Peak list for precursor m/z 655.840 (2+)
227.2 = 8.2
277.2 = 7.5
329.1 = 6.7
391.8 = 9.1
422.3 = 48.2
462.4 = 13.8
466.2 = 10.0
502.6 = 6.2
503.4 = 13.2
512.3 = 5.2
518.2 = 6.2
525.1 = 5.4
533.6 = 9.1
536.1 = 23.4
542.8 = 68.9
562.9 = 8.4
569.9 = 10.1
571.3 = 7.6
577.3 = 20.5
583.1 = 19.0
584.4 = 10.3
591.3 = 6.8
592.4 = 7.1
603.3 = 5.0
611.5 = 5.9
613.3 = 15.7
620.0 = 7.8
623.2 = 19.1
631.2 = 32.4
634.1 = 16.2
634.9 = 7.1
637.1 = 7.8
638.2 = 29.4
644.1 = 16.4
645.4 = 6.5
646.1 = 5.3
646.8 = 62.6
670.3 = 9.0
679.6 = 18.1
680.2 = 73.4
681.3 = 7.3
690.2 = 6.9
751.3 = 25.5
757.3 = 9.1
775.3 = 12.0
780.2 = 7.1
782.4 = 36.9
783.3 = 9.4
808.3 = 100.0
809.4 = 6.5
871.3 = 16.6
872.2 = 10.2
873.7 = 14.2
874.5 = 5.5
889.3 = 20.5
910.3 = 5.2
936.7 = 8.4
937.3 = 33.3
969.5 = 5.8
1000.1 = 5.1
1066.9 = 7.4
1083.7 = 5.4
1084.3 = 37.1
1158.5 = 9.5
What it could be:
1. LLFEGAGSNPGDK(+6.02) [high, 99%]
Elemental formula: C51[13C]6H89N15O20; Bond coverage: 9 of 12; Source protein: V-type proton ATPase subunit d 1 (Atp6v0d1, P51863); Observed mass: 1309.665 Da
Assignments: y9 at 808.3; y7 at 680.2; y11²⁺ at 542.8; precursor-H2O²⁺ at 646.8; y4 at 422.3; y11 at 1084.3; y10 at 937.3; b6 at 631.2; y8 at 751.3; y5 at 536.1; b9 at 889.3; y6 at 623.2; b9-H2O at 871.3; b6-H2O at 613.3; b8 at 775.3; b9-H2O isotope at 872.2; b12 at 1158.5; b8-H2O at 757.3; b7-H2O at 670.3; b2 at 227.2; y7 isotope at 681.3; y9 isotope at 809.4; y5-H2O at 518.2; b10-NH3 at 969.5; a6 at 603.3

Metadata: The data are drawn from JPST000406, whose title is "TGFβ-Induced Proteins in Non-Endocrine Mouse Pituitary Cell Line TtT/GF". Organism of origin: Mus musculus. Recorded for this sample: strain: TtT/GF; material: cultured cells; silac mix: vehicle (light) and TGFβ (heavy); fraction: fraction 3. The proteins underwent trypsin digestion. MS instrument: LTQ Orbitrap. Fragment masses are of low resolution, good to about 0.5 m/z.